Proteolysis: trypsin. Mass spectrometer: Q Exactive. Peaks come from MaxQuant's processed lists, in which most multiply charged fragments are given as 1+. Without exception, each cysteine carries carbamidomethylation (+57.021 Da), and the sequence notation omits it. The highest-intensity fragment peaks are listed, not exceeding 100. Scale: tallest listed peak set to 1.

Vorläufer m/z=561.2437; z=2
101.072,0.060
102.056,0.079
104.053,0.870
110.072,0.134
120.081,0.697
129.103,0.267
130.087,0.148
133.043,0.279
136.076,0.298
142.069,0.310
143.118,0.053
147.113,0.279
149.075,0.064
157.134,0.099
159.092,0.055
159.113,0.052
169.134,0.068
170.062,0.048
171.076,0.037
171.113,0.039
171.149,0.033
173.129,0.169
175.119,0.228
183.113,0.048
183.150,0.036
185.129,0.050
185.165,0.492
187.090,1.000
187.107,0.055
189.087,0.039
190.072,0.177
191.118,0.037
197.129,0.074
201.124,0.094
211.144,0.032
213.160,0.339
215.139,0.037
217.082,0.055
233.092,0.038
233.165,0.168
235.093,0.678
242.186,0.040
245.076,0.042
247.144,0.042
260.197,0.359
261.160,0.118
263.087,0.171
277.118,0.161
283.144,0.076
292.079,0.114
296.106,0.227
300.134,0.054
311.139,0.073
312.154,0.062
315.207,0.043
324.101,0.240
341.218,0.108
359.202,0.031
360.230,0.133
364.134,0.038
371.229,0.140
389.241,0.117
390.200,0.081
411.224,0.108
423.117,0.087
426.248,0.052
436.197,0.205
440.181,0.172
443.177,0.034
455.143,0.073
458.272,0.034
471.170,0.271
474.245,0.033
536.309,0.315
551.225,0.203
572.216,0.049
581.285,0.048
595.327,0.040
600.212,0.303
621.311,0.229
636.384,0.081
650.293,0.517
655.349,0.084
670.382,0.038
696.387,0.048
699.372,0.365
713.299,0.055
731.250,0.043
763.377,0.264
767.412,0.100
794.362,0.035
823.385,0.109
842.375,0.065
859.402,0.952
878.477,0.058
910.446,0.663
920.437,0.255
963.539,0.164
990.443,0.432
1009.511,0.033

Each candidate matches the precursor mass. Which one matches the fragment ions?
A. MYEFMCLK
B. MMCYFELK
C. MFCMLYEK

B, namely MMCYFELK. The matched b and y ions number 3 for A, 9 for B and 2 for C.

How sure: 99%
Ions assigned:
  859.402 y6
  104.053 imm M
  120.081 imm F
  235.093 a2
  990.443 y7
  699.372 y5
  260.197 y2
  536.309 y4
  600.212 int CYFE
  136.076 imm Y
  147.113 y1
  133.043 imm C(cam)
  471.170 int CYF
  129.103 y1-H2O
  440.181 int YFE
  263.087 b2
  130.087 y1-NH3
  371.229 y3-H2O
  389.241 y3
  423.117 b3
  390.200 int FEL
  102.056 imm E
  455.143 int MCY
  842.375 y6-NH3
  245.076 b2-H2O
  242.186 y2-H2O